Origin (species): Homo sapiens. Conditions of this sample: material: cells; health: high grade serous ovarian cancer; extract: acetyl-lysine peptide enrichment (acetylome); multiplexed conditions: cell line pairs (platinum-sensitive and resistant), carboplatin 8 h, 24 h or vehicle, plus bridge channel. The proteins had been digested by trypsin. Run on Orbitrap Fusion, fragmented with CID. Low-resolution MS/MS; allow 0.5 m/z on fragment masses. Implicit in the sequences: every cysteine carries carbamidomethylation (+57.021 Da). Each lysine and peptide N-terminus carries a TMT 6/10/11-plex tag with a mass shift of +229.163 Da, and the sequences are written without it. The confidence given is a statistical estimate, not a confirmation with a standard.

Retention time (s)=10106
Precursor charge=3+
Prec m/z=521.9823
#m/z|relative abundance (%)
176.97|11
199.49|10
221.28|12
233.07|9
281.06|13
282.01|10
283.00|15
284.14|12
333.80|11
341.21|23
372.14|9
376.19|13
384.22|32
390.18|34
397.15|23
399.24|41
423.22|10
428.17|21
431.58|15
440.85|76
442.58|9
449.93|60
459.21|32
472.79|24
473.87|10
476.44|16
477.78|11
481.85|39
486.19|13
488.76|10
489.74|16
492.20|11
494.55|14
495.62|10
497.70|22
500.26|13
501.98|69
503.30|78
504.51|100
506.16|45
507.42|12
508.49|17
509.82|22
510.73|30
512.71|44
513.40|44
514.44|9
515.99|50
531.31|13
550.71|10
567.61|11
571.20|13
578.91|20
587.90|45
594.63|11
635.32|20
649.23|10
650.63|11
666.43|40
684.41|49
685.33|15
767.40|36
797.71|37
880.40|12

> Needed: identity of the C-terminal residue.
That is arginine (R).

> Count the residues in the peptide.
The peptide is 11 residues long.

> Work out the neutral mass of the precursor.
1562.925 Da = 3 × (m/z − 1.00728).

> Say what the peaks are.
y5++	333.80
y6++	384.22
y3	390.18
b5++	399.24
y7++	440.85
b6++	449.93
y4	503.30
precursor-H2O+++	515.99
b7++	531.31
b8-H2O++	578.91
b8++	587.90
y5 or b4-H2O	666.43
b4	684.41
b4 isotope	685.33
y6	767.40
y7	880.40

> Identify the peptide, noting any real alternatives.
LDLLITYLNTR
Chance of being right: 0.99
Alternative assignments: none in contention

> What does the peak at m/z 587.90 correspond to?
Ion: b8++. m/z: 587.90. Corresponds to the first 8 residues (LDLLITYL), charge 2+.

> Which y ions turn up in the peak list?
y3, y4, y5, y6 and y7.

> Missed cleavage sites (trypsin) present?
Missed sites: 0.